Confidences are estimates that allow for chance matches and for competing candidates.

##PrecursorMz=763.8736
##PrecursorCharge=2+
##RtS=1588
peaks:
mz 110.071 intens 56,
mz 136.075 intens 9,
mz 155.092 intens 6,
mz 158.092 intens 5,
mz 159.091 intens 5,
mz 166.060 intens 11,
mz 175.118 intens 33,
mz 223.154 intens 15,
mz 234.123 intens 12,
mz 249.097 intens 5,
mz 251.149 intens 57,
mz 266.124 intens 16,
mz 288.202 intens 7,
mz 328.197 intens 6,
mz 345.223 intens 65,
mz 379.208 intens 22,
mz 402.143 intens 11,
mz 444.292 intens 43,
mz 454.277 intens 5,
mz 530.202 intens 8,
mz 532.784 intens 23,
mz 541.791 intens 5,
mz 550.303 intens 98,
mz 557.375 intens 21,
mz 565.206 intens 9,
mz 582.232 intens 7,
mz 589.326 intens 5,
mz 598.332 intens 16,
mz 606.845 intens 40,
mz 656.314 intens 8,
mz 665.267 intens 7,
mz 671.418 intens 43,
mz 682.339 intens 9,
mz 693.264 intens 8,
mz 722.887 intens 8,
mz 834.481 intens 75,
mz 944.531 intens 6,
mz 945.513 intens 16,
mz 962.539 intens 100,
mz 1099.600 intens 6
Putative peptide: YC(+47.98)LHQYNIVGLR, probability 90%
Mods: trioxidation on C2; Molecular formula: C67H103N19O20S; Mass error: -1.4 ppm; Observed mass: 1525.733 Da; Order not fixed by the main ion series: none
Peak identities: 110.07 imm H; 136.08 imm Y; 158.09 y1-NH3; 175.12 y1; 223.15 int. LH-CO; 251.15 int. LH; 266.12 int. HQ; 288.20 y2; 328.20 y3-NH3; 345.22 y3; 379.21 int. LHQ; 402.14 int. C(+47.98)LH; 444.29 y4; 530.20 int. C(+47.98)LHQ; 541.79 y9-NH3++; 550.30 y9++; 557.38 y5; 565.21 b4; 598.33 y10-NH3++; 606.85 y10++; 665.27 a5; 671.42 y6; 682.34 y11++; 693.26 b5; 834.48 y7; 945.51 y8-NH3; 962.54 y8; 1099.60 y9

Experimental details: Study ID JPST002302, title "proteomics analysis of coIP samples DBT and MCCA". Species: Mus musculus. The enzyme used for digestion was trypsin. Spectra from Q Exactive, fragmentation method HCD.